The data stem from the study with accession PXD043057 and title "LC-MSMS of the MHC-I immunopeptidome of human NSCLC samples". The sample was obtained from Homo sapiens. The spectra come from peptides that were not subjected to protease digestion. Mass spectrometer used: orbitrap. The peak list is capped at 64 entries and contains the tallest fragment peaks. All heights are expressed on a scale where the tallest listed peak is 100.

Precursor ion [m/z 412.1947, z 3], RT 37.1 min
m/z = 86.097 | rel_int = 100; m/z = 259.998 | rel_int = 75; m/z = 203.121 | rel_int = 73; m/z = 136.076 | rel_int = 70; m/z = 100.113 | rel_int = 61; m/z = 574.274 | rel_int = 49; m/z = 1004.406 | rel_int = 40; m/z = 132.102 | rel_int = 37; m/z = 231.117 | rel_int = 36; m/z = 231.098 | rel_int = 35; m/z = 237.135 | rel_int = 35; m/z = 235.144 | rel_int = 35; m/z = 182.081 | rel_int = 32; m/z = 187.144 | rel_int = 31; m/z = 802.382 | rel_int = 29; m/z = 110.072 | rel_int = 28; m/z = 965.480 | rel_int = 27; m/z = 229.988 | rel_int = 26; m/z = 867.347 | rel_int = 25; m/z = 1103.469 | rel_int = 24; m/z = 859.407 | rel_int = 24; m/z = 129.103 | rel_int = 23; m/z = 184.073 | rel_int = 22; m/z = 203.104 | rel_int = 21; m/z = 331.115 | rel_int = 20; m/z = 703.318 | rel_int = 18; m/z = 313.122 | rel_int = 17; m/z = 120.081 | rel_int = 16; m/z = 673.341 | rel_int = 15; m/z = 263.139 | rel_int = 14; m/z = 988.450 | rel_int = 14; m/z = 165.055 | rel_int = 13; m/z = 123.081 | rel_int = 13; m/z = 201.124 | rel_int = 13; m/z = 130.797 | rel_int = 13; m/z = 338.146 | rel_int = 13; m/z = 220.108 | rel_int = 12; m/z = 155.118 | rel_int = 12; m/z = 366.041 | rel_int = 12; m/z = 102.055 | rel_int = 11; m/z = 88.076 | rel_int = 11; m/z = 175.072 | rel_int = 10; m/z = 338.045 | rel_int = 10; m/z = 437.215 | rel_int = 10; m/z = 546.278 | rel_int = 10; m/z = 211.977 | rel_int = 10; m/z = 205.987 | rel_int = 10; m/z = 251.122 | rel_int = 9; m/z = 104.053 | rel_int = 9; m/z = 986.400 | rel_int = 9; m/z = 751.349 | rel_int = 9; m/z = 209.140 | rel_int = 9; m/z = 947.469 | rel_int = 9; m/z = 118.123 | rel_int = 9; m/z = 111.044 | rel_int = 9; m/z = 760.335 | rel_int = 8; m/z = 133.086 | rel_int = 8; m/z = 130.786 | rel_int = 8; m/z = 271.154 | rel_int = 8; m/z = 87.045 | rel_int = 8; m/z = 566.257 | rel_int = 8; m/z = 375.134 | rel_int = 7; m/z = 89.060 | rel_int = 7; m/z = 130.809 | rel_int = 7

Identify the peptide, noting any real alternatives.
VHAEHVEGEDL
Assignment confidence: 0.99
Also possible: none found

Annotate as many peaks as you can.
mz,ion
86.10,imm. L/I
574.27,b5
132.10,y1
237.14,b2
802.38,b7
110.07,imm. H
1103.47,b10
859.41,b8
673.34,b6
988.45,b9
338.15,HAE internal
102.06,imm. E
437.22,b4
546.28,a5
209.14,a2

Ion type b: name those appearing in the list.
b2, b4, b5, b6, b7, b8, b9 and b10.

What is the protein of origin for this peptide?
Aspartyl/asparaginyl beta-hydroxylase (ASPH, Q12797), residues 159 to 169.

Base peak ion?
Assignment for m/z 86.097: imm. L/I, i.e. the immonium ion of leucine or isoleucine.

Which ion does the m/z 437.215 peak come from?
At m/z 437.215 the ion is b4, which denotes the first 4 residues (VHAE), charge 1+.